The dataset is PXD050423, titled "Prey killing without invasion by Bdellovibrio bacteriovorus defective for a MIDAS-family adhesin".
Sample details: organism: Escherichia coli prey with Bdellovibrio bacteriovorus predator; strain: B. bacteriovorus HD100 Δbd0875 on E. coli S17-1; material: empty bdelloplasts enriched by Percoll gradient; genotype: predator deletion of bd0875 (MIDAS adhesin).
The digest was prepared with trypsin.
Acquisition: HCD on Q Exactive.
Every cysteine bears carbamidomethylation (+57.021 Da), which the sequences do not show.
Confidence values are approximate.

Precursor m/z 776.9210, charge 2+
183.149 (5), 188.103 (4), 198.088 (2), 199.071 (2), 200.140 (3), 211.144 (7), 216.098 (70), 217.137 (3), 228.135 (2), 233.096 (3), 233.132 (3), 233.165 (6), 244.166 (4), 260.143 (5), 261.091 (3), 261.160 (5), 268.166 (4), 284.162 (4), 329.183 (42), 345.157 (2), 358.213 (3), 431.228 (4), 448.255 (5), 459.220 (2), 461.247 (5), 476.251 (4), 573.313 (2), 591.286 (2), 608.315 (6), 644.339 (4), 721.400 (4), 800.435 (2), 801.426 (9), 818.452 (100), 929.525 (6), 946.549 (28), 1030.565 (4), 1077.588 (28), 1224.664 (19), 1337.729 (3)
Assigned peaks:
m/z 461.247: y4
m/z 608.315: y5 +F
m/z 721.400: y6 +I
m/z 818.452: y7 +P
m/z 946.549: y8 +K
m/z 1077.588: y9 +M
m/z 1224.664: y10 +F
m/z 216.098: b2 +TN
m/z 329.183: b3 +L
m/z 476.251: b4 +F
m/z 591.286: y5-NH3
m/z 800.435: y7-H2O
m/z 801.426: y7-NH3
m/z 929.525: y8-NH3
m/z 198.088: b2-H2O
m/z 199.071: b2-NH3
m/z 459.220: b4-NH3
m/z 188.103: a2
m/z 448.255: a4
m/z 183.149: int. PI-CO
m/z 200.140: int. NL-CO
m/z 211.144: int. PI
m/z 228.135: int. NL
m/z 233.165: int. LF-CO
m/z 260.143: int. MK
m/z 261.160: int. LF
m/z 358.213: int. PIF
m/z 644.339: int. PIFSQA
ID: TNLFMKPIFSQAR
Probability: 99%
Monoisotopic mass: 1551.8232 Da | Precursor error: +2.8 ppm | Bond coverage: 8 of 12 | Order taken from the database: T1-N2, S10-R13